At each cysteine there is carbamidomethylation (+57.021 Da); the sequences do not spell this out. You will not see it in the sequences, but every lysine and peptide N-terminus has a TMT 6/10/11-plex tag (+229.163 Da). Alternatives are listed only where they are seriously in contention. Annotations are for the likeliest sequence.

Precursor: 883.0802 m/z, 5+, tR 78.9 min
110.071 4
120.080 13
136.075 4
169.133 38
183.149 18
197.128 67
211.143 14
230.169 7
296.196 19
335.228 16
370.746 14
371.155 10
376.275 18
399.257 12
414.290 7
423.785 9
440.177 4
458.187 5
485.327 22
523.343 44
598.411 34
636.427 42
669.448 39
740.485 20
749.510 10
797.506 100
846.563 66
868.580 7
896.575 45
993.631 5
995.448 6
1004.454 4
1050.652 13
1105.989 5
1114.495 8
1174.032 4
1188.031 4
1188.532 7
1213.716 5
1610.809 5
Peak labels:
ion	m/z
imm. H	110.071
imm. F	120.080
imm. Y	136.075
internal VP-28	169.133
internal PI-28	183.149
internal VP	197.128
internal PI	211.143
tag ion	230.169
internal VPV	296.196
internal PGTD	371.155
y1	376.275
b2	414.290
y5(2+)	423.785
internal PGTDS	458.187
b3	485.327
y2	523.343
b4	598.411
y3	636.427
b5	669.448
b6	740.485
y4	749.510
b7	797.506
y5	846.563
a8	868.580
b8	896.575
b9	993.631
y7	1050.652
y8	1213.716
y27(2+)	1610.809
What it could be:
1. AIAIAAGVPVVPGTDSPISSLHEAHEFSNTYGFPIIFK (good)
PTMs: only the fixed ones
Share of listed intensity explained: 89%
Bonds covered: 16 of 37
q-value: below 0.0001
Neutral mass: 4410.365 Da
Residues the ladder does not order: A1-I2, P12-T30, G32-F33

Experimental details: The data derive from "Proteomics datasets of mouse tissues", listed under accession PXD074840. The sample was taken from Mus musculus. The sample: strain: C57BL/6N; sex: male and female mixed in TMT set. Digestion enzyme: trypsin. Tandem mass spectra were obtained on Orbitrap Exploris 240 by means of HCD fragmentation.